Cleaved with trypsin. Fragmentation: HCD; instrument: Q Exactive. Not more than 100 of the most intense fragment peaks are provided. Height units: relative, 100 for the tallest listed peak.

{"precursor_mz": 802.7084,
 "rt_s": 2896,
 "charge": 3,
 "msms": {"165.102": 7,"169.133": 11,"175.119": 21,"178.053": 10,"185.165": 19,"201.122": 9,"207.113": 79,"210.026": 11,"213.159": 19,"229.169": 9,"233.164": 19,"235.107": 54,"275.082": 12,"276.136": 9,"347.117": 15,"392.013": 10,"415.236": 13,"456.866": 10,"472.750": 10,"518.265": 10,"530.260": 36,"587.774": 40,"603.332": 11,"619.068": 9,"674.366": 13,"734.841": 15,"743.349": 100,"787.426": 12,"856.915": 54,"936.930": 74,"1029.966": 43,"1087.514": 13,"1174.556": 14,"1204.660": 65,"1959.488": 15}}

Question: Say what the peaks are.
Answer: y_13++ = 743.35; a_2 = 207.11; y_16++ = 936.93; y_15++ = 856.92; b_2 = 235.11; y_17++ = 1029.97; y_10++ = 587.77; y_9++ = 530.26; y_1 = 175.12; y_13-NH3++ = 734.84; WC(+57.02) internal = 347.12; y_10 = 1174.56; y_7++ = 415.24; C(+57.02)N internal = 275.08; y_8++ = 472.75

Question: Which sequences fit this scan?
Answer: SFLWC(+57.02)NLPVDDDDINAAERR
Confidence: almost certain, 99%
Alternative assignments: none

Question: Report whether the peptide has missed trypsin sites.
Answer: 1, after R19.

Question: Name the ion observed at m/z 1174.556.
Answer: You are looking at y_10 at m/z 1174.556, which corresponds to the last 10 residues (DDDINAAERR), charge 1+.

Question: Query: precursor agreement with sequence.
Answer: Theoretical m/z 802.7096; mass error -1.5 ppm.